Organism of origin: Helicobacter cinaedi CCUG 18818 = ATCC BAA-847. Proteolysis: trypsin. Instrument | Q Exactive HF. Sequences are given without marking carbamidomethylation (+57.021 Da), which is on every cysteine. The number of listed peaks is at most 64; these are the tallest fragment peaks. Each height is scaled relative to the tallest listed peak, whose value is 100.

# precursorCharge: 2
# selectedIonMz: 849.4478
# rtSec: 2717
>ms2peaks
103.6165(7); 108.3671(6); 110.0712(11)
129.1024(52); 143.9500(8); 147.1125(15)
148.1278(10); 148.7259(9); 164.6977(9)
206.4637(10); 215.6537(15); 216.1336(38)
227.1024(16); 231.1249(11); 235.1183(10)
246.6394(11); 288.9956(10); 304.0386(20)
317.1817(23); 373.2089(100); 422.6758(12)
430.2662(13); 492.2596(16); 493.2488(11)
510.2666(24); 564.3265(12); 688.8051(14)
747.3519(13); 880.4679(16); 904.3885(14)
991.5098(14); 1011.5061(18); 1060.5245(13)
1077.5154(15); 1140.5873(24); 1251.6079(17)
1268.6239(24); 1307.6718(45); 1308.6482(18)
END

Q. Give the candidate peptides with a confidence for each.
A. SKTLQEMLEKHPEK
Posterior probability: 0.99
Competing matches: none found

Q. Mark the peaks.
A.
147.1125: y1 +K
373.2089: y3 +PE
510.2666: y4 +H
1140.5873: y9
1268.6239: y10 +Q
216.1336: b2 +SK
317.1817: b3 +T
430.2662: b4 +L
1060.5245: b9
129.1024: y1-18
492.2596: y4-18
1251.6079: y10-17
1307.6718: b11-18
1308.6482: b11-17
227.1024: PE internal
235.1183: HP internal
110.0712: Imm-H

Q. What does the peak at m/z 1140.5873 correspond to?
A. m/z 1140.5873: y9, the last 9 residues (EMLEKHPEK), charge 1+.

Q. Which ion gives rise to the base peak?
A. It is y3 at m/z 373.2089: the last 3 residues (PEK), charge 1+.

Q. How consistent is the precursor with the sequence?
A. The theoretical value, m/z 849.4482, yields a relative error of -0.4 ppm.